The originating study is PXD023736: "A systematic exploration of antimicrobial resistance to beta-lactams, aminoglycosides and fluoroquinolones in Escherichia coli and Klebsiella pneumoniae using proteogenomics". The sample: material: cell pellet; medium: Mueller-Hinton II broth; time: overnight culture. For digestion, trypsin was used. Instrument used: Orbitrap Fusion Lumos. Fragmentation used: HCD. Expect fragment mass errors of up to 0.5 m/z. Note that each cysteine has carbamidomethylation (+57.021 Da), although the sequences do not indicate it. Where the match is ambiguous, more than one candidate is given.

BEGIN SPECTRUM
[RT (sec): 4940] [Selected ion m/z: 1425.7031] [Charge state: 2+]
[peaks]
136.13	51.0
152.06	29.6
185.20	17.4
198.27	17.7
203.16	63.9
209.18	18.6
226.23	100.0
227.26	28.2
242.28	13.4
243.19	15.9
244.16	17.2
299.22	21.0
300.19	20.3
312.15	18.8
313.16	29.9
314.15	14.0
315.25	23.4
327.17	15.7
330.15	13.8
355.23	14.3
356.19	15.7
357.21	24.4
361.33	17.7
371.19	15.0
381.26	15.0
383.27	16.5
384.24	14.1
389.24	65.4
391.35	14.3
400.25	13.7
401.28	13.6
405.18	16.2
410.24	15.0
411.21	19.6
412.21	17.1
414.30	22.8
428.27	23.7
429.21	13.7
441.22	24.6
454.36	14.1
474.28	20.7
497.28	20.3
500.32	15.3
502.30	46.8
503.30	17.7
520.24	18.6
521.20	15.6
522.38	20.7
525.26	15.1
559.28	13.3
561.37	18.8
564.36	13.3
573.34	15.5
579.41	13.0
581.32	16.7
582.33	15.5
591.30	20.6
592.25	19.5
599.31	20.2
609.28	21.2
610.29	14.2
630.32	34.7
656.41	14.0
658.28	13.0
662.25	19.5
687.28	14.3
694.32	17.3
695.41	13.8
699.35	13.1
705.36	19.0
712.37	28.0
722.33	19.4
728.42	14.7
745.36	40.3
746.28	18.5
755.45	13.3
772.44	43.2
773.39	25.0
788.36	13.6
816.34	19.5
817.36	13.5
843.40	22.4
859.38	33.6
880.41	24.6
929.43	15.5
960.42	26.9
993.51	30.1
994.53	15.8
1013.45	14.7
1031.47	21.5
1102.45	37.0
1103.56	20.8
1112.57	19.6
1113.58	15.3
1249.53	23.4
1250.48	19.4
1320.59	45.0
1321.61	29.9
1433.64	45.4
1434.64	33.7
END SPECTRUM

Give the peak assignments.
203.16  y(2)
313.16  y(3)-H2O
327.17  b(2)
441.22  b(3)
520.24  b(4)-H2O
581.32  a(5)
591.30  b(5)-H2O
609.28  b(5)
694.32  a(6)
705.36  b(6)-NH3
722.33  b(6)
788.36  y(8)
859.38  b(7)
960.42  b(8)
1013.45  b(9)-H2O
1031.47  b(9)
1102.45  b(10)
1103.56  b(10) M+1
1249.53  b(11)
1250.48  b(11) M+1
1320.59  y(12) or b(12)
1433.64  b(13)
1434.64  b(13) M+1

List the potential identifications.
1. YYNPAIHTAAFALPQYLQDALASQPS (confidence 0.98)

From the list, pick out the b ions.
b2, b3, b5, b6, b7, b8, b9, b10, b11 and b13.